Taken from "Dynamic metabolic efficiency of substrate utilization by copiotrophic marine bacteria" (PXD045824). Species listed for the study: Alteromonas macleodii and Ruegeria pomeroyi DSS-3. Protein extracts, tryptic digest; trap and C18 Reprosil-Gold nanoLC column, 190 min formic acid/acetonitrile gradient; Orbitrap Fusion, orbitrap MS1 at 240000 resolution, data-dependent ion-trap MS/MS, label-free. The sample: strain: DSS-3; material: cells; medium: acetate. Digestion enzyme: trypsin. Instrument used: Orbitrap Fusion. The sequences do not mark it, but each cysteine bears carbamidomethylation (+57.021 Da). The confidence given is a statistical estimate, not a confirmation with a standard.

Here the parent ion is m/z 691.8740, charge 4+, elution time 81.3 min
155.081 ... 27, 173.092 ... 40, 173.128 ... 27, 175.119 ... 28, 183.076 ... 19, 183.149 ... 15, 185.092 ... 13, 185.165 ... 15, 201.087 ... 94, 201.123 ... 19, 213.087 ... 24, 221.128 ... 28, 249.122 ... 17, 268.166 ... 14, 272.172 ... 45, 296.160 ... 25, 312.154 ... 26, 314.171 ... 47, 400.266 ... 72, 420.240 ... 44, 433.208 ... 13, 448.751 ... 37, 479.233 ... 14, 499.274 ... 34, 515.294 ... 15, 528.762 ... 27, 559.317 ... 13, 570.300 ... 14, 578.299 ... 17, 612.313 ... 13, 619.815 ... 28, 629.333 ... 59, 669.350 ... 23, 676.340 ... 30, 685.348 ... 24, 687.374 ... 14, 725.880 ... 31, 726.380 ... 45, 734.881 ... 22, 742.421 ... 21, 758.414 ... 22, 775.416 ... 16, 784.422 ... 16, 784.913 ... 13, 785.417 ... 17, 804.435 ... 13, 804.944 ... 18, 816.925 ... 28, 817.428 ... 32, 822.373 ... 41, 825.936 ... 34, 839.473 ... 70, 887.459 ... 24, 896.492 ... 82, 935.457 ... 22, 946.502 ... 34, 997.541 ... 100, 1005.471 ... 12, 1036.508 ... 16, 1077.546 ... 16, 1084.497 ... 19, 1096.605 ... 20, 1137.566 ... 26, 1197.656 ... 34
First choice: EALVGVHQVHSPDVVTVTGPLNDKPR
Est. probability: 0.99
Alternatives: n/a
Modifications: none
Elemental formula: C121H198N36O38
Theoretical neutral mass: 2763.4668 Da
Intensity explained: 72%
From protein: Purine nucleoside phosphorylase (SPO0906, Q5LUZ6)
Precursor neutral mass: 2763.467 Da
Labelled peaks:
175.119,y1 +R
272.172,y2 +P
400.266,y3 +K
515.294,y4 +D
629.333,y5 +N
742.421,y6 +L
839.473,y7 +P
420.240,y7++
896.492,y8 +G
448.751,y8++
997.541,y9 +T
499.274,y9++
1096.605,y10 +V
1197.656,y11 +T
804.435,y15++
201.087,b2 +EA
314.171,b3 +L
685.348,b13++
734.881,b14++ +V
784.422,b15++ +V
612.313,y5-NH3
183.076,b2-H2O
296.160,b3-H2O
817.428,b8-NH3
570.300,b11-H2O++
676.340,b13-H2O++
725.880,b14-H2O++
775.416,b15-H2O++
825.936,b16-H2O++
173.092,a2
687.374,parent-H2O++++
155.081,internal-GP
173.128,internal-VT-CO
185.092,internal-SP
201.123,internal-VT
213.087,internal-PD
268.166,internal-GPL
312.154,internal-PDV
726.380,b14-H2O++ M+1